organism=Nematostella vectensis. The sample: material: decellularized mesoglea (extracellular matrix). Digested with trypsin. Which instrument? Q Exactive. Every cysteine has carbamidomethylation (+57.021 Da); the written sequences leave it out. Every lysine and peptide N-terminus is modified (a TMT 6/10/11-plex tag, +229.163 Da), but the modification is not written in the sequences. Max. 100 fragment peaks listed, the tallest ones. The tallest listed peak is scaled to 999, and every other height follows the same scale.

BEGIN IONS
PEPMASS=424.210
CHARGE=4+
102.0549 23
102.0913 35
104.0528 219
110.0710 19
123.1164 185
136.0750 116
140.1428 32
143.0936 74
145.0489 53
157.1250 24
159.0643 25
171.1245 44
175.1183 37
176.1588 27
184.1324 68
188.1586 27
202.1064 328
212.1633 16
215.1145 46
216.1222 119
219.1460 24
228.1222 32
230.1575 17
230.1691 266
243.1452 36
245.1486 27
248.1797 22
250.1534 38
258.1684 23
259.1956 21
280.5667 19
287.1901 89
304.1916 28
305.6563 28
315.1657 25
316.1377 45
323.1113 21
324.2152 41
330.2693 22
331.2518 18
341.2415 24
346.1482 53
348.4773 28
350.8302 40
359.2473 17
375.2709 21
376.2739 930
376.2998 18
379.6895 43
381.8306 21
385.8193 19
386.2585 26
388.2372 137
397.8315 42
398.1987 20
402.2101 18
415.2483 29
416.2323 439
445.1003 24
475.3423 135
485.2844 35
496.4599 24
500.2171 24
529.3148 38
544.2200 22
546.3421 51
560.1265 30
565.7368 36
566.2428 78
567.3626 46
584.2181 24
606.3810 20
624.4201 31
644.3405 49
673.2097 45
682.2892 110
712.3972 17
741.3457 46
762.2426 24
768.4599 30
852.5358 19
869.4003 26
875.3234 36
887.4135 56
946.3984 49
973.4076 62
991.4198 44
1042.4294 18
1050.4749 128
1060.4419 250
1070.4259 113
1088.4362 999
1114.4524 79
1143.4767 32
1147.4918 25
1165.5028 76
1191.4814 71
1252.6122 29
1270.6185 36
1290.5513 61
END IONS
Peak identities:
- 376.2739: y1 +K
- 475.3423: y2 +V
- 606.3810: y3 +M
- 887.4135: y5 +E(+37.95)N
- 1050.4749: y6 +Y
- 1165.5028: y7 +D
- 287.1901: b1 +G
- 416.2323: b2 +E
- 529.3148: b3 +I
- 644.3405: b4 +D
- 1088.4362: b7 +YE(+37.95)N
- 359.2473: y1-NH3
- 869.4003: y5-H2O
- 1147.4918: y7-H2O
- 1070.4259: b7-H2O
- 259.1956: a1
- 388.2372: a2
- 1060.4419: a7
- 445.1003: internal YE(+37.95)N
- 560.1265: internal DYE(+37.95)N
- 102.0549: immonium E
- 104.0528: immonium M
- 136.0750: immonium Y
- 230.1691: tag ion
Top candidate: GEIDYENMVK and a calcium ion in place of two protons (+37.947 Da), position not fixed by the fragments
Confidence in the match: highly likely, 90%
Taxon: Nematostella vectensis | Observed mass: 1692.811 Da